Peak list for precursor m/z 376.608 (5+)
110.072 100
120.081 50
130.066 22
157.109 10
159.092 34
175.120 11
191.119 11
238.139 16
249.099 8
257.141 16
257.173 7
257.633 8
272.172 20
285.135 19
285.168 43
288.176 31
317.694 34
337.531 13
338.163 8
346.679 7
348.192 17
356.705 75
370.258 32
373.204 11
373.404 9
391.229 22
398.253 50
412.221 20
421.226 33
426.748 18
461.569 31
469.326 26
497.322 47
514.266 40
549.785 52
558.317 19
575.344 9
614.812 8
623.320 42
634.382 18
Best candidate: RQLVHFAWEHFRPR
Estimated confidence: 0.99
Modified residues: none
Formula: C88H127N29O18
Backbone bonds with an ion: 11 of 13
Species: Homo sapiens
Order not shown by the fragments: R1-Q2, F11-R12
Peak assignments:
110.072 → imm H
120.081 → imm F
157.109 → y1-H2O
159.092 → imm W
175.120 → y1
191.119 → b3-NH3²⁺
238.139 → y5³⁺
257.141 → int. HF-CO
257.173 → a2
272.172 → y2
285.135 → int. HF
285.168 → b2
288.176 → y4²⁺
317.694 → b5²⁺
348.192 → y5-NH3²⁺
356.705 → y5²⁺
370.258 → a3
373.204 → precursor-NH3⁵⁺
373.404 → precursor-NH3⁵⁺+i
391.229 → b6²⁺
398.253 → b3
412.221 → y6-H2O²⁺
421.226 → y6²⁺
426.748 → b7²⁺
461.569 → y10³⁺
469.326 → a4
497.322 → b4
514.266 → y7²⁺
549.785 → y8²⁺
558.317 → y4-NH3
575.344 → y4
614.812 → y9-NH3²⁺
623.320 → y9²⁺
634.382 → b5

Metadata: Species: Homo sapiens. Proteins were subjected to digestion with trypsin. Fragmentation mode: HCD.